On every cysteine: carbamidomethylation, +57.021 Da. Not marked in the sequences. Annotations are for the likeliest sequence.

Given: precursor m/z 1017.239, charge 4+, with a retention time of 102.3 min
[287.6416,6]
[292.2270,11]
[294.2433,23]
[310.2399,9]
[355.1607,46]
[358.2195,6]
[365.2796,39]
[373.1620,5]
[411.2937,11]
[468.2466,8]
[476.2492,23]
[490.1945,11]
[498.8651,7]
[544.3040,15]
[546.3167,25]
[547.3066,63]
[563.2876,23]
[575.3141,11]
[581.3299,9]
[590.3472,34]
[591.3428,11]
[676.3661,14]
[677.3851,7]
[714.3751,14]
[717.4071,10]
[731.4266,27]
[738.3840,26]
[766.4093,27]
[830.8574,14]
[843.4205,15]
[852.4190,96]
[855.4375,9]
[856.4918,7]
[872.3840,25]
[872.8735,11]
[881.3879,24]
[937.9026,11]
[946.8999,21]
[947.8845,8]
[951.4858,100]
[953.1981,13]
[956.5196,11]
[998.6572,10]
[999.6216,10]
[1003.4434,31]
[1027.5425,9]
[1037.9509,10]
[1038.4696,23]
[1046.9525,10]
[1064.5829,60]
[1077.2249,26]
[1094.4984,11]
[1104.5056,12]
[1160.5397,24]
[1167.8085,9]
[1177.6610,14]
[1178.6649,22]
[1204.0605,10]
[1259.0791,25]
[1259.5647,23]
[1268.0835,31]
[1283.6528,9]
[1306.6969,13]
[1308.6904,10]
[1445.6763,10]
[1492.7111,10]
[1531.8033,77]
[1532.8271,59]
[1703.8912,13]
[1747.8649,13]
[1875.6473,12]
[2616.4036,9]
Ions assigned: 476.2492 = y4, 575.3141 = y5 +V, 738.3840 = y6 +Y, 852.4190 = y7 +N, 951.4858 = y8 +V, 1064.5829 = y9 +L, 1177.6610 = y10 +L, 1306.6969 = y11 +E, 1531.8033 = y13 +PQ, 766.4093 = y13^2, 1747.8649 = y15 +SE, 830.8574 = b14^2, 881.3879 = b15^2 +T, 946.8999 = b16^2 +M, 1003.4434 = b17^2 +I, 1046.9525 = b18^2 +S, 1268.0835 = b22^2, 2616.4036 = y23-H2O, 1308.6904 = y23-H2O^2, 872.3840 = b15-H2O^2, 872.8735 = b15-NH3^2, 937.9026 = b16-H2O^2, 1037.9509 = b18-H2O^2, 1094.4984 = b19-H2O^2, 1259.0791 = b22-H2O^2, 1259.5647 = b22-NH3^2, 1492.7111 = b26-H2O^2, 355.1607 = int(EPQ), 468.2466 = int(PQEL), 581.3299 = int(PQELL)
ID: EHSGRYECQGLDLDTMISLLSEPQELLVNYVSDVR (good, 90%)
Mods: only the fixed ones | Formula: C174H277N47O61S2 | Source protein: Cell surface glycoprotein MUC18 (MCAM, P43121) | Protein's organism: Homo sapiens | Neutral mass: 4064.927 Da | Residues the ladder does not order: E1-D14, S21-E22, P23-Q24, S32-R35

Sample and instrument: This one is from Homo sapiens. Conditions of this sample: strain: U2OS; extract: His10-SUMO-2 conjugate purification (denaturing). Enzyme used for proteolysis: trypsin. Fragmentation = HCD.